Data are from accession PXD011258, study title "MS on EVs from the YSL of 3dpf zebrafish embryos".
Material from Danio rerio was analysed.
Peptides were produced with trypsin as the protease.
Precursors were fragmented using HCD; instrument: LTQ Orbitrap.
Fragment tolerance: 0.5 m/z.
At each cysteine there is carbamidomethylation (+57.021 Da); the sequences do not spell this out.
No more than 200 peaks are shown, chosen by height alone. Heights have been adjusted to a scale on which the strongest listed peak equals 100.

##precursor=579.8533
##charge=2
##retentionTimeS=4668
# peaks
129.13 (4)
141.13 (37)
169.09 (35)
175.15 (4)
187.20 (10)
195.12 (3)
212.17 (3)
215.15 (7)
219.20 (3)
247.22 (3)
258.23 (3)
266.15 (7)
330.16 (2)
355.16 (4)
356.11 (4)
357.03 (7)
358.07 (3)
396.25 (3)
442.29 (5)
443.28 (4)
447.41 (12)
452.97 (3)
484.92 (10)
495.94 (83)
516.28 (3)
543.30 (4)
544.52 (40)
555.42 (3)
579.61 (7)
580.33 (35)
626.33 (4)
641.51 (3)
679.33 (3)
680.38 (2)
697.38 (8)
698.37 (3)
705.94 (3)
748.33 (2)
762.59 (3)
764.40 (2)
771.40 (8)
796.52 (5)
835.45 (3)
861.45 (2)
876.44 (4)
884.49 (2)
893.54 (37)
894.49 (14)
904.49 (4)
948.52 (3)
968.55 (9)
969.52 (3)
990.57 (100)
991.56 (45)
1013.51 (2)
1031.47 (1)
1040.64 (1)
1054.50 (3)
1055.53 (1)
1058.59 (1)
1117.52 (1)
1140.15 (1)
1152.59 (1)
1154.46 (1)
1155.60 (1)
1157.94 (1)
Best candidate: APPPVAALGPLR [0.99]
Modifications: none
Theoretical neutral mass: 1157.6921 Da
Error: -0.0 ppm
Share of listed intensity explained: 70%
Bond coverage: 9 of 11
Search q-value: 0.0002
Measured neutral mass: 1157.692 Da
Order not fixed by the main ion series: G9-L11
What each peak is: 141.13 (a2); 169.09 (b2); 175.15 (y1); 266.15 (b3); 442.29 (y4); 447.41 (y9^2+); 495.94 (y10^2+); 544.52 (y11^2+); 555.42 (y5); 626.33 (y6); 697.38 (y7); 698.37 (y7 iso1); 796.52 (y8); 876.44 (y9-NH3); 893.54 (y9); 894.49 (y9 iso1); 990.57 (y10); 991.56 (y10 iso1)